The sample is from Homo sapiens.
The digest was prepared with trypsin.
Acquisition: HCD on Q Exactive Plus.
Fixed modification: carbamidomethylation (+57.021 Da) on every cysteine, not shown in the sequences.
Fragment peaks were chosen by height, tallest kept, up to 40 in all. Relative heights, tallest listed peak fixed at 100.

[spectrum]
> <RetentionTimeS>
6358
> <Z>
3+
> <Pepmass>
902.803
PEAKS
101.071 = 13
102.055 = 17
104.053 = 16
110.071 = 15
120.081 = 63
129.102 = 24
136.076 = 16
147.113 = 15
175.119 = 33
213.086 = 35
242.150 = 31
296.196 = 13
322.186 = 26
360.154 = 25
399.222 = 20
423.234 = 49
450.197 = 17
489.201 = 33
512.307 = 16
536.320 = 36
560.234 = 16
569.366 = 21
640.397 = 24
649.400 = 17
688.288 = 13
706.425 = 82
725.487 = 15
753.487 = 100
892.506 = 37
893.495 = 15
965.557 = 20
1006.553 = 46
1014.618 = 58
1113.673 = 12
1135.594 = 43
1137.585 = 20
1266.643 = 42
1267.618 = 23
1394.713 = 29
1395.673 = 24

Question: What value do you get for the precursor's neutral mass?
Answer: 2705.387 Da, i.e. (m/z − 1.00728) × 3.

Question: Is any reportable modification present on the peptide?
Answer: None.

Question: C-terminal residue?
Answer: Arginine, i.e. R.

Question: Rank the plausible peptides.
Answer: KLDLVAIPDFEAGAMENWGLLTFR, probability 99%

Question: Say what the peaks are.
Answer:
175.119 y1
322.186 y2
423.234 y3
536.320 y4
649.400 y5
706.425 y6
892.506 y7
1006.553 y8
1135.594 y9
1266.643 y10
1394.713 y12
569.366 b5
640.397 b6
753.487 b7
965.557 b9
213.086 int. PD
360.154 int. PDF
399.222 int. DLVA
489.201 int. PDFE
560.234 int. PDFEA
102.055 imm(E)
104.053 imm(M)
120.081 imm(F)

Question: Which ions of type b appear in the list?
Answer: b5, b6, b7 and b9.

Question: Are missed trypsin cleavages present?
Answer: 1, located after K1.